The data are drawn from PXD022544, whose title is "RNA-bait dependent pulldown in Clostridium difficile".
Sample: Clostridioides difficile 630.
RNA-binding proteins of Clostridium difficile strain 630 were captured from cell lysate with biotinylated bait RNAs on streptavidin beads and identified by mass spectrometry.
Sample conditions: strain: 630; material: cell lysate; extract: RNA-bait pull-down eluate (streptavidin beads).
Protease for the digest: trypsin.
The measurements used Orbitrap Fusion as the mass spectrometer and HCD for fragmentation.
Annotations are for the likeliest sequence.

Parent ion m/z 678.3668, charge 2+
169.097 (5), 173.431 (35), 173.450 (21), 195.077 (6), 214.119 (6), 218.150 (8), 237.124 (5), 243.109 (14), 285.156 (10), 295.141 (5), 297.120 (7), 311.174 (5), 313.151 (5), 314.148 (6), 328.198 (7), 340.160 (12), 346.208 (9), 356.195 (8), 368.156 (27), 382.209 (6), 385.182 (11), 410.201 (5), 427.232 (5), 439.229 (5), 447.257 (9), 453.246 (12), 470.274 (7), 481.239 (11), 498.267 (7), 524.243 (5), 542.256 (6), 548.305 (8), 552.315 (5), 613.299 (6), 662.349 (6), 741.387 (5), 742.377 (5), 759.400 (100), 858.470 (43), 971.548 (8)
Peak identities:
m/z 218.150: y2
m/z 346.208: y4
m/z 447.257: y5
m/z 548.305: y6
m/z 662.349: y7
m/z 759.400: y8
m/z 858.470: y9
m/z 971.548: y10
m/z 214.119: b3
m/z 385.182: b5
m/z 498.267: b6
m/z 328.198: y4-H2O
m/z 741.387: y8-H2O
m/z 742.377: y8-NH3
m/z 368.156: b5-NH3
m/z 481.239: b6-NH3
m/z 470.274: a6
m/z 243.109: int(AGN)
m/z 285.156: int(GNI)
m/z 295.141: int(PNT-H2O)
m/z 311.174: int(VPN)
m/z 313.151: int(PNT)
m/z 314.148: int(AAGN)
m/z 356.195: int(AGNI)
m/z 542.256: int(PNTTGA)
Sequences that fit: {"AAAGNIVPNTTGAAK": 0.99}
Modified residues: none; Formula: C57H98N18O20; Precursor mass error: -1.1 ppm; Explained intensity: 71%; Backbone bonds with an ion: 9 of 14; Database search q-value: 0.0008; Organism: Clostridioides difficile; Residues whose order the peaks leave open: G4-N5, G12-A13, A14-K15